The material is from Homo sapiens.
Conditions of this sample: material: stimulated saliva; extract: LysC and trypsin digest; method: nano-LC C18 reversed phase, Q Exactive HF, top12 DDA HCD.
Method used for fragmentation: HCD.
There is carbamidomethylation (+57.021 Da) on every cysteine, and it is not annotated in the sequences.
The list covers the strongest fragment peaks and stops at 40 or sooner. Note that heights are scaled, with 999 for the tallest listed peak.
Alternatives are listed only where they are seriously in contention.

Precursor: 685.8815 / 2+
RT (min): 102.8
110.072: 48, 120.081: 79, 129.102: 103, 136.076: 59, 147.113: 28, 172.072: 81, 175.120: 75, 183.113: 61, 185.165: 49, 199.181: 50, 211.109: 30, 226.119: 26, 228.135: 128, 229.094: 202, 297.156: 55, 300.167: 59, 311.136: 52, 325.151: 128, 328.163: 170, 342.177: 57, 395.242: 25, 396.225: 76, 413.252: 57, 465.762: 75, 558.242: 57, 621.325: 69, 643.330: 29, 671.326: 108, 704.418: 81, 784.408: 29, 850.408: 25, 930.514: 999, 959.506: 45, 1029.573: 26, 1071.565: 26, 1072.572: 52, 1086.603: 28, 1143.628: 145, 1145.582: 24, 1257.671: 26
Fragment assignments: 147.113 is y1+, 704.418 is y6+, 930.514 is y8+, 465.762 is y8++, 1029.573 is y9+, 1086.603 is y10+, 1143.628 is y11+, 1257.671 is y12+, 228.135 is b2+, 342.177 is b4+, 129.102 is y1-H2O+, 211.109 is b2-NH3+, 325.151 is b4-NH3+, 172.072 is internal-NG, 229.094 is internal-NGG, 328.163 is internal-NGGV, 558.242 is internal-PETTE, 671.326 is internal-PETTEL
Interpretation: INGGVPETTELLK
How sure: 99%
Modifications: none
Formula: C60H103N15O21
Intensity explained: 70%
Cleavages seen: 7 of 12
Protein match: Aldehyde dehydrogenase, dimeric NADP-preferring (ALDH3A1, P30838)
Observed mass: 1369.748 Da
Residues the ladder does not order: P6-E7, T8-L12